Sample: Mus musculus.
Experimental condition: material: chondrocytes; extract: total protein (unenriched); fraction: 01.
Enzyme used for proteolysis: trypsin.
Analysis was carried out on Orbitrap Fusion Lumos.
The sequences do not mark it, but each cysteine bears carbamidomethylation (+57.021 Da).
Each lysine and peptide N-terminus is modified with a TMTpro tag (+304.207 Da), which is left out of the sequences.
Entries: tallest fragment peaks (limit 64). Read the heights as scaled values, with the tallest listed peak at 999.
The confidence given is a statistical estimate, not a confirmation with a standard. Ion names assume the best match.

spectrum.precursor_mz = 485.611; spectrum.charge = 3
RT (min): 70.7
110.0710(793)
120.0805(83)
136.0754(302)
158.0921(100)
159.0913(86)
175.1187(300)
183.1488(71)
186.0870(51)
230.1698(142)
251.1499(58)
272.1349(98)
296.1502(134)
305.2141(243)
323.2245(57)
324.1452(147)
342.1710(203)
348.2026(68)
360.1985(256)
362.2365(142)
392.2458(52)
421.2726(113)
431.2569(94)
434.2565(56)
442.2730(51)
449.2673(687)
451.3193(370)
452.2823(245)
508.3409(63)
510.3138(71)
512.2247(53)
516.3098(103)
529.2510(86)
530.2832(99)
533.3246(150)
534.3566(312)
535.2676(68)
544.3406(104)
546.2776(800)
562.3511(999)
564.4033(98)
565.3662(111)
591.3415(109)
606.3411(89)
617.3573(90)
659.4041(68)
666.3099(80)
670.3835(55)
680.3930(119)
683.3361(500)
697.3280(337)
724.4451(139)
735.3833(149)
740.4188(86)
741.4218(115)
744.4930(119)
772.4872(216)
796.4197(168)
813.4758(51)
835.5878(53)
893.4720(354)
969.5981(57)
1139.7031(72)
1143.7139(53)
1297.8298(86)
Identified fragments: 175.1187 y1 +R, 360.1985 y3 +AN, 546.2776 y4 +W, 683.3361 y5 +H, 342.1710 y5++, 796.4197 y6 +L, 893.4720 y7 +P, 362.2365 b1 +G, 449.2673 b2 +S, 562.3511 b3 +L, 659.4041 b4 +P, 772.4872 b5 +L, 158.0921 y1-NH3, 272.1349 y2-NH3, 529.2510 y4-NH3, 666.3099 y5-NH3, 431.2569 b2-H2O, 544.3406 b3-H2O, 421.2726 a2, 534.3566 a3, 744.4930 a5, 186.0870 int AN, 251.1499 int LH, 296.1502 int HW-CO, 324.1452 int HW, 348.2026 int PLH, 110.0710 imm. H, 159.0913 imm. W, 305.2141 whole tag
Interpretation: GSLPLHWANR
Estimated confidence: 99%
Mods: only the fixed ones; Monoisotopic mass: 1453.8115 Da; Matched intensity: 65%; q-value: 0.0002; Source protein: Nucleolar protein 14 (Nop14, Q8R3N1); Protein positions: 665-674; Species: Mus musculus